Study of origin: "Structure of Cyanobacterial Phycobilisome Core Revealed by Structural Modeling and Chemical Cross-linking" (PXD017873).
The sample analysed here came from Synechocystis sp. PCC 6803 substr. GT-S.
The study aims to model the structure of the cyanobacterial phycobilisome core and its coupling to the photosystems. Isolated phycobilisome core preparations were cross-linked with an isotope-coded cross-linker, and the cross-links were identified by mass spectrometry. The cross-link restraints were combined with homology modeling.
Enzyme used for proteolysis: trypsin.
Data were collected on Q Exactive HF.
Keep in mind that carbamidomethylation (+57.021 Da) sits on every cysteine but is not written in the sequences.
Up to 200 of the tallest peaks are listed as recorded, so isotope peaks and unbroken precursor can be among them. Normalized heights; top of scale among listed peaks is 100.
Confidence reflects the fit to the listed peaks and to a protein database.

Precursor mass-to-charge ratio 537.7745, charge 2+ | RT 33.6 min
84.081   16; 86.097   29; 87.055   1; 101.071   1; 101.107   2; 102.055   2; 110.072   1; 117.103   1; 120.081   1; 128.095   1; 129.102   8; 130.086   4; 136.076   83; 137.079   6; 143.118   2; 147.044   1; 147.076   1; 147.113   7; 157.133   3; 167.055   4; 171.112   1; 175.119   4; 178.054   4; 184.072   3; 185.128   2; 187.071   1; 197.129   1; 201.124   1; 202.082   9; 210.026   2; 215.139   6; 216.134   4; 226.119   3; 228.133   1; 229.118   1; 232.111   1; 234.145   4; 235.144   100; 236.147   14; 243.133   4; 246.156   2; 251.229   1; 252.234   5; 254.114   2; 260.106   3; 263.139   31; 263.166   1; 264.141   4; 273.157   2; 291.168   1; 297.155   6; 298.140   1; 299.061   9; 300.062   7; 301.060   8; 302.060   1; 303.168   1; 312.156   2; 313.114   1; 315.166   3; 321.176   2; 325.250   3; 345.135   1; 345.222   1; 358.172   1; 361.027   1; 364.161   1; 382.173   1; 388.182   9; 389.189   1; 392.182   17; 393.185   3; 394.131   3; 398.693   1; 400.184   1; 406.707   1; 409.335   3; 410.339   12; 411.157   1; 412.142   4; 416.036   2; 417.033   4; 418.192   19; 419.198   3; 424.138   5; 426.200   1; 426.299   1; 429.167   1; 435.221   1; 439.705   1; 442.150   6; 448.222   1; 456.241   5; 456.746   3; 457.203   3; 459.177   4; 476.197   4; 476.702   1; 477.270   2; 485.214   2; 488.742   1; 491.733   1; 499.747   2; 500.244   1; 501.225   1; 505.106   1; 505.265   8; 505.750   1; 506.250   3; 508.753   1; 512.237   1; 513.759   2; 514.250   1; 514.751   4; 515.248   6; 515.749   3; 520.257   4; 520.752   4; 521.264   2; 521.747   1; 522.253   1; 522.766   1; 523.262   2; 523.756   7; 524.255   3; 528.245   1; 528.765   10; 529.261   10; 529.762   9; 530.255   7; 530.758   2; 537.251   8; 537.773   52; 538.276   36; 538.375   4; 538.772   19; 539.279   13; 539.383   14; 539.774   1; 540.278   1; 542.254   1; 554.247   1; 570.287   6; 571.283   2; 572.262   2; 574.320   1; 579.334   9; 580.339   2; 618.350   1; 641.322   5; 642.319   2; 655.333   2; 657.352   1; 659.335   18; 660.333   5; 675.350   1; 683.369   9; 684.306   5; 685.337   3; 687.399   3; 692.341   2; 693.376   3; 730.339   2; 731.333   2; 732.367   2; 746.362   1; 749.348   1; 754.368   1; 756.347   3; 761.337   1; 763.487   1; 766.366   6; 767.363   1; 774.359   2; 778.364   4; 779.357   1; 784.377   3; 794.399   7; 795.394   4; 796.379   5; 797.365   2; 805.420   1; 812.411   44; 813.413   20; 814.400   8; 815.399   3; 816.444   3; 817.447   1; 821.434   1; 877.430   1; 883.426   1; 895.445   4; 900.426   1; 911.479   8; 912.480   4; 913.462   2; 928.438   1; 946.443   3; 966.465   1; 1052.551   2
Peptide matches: unassigned
Measured neutral mass: 1073.534 Da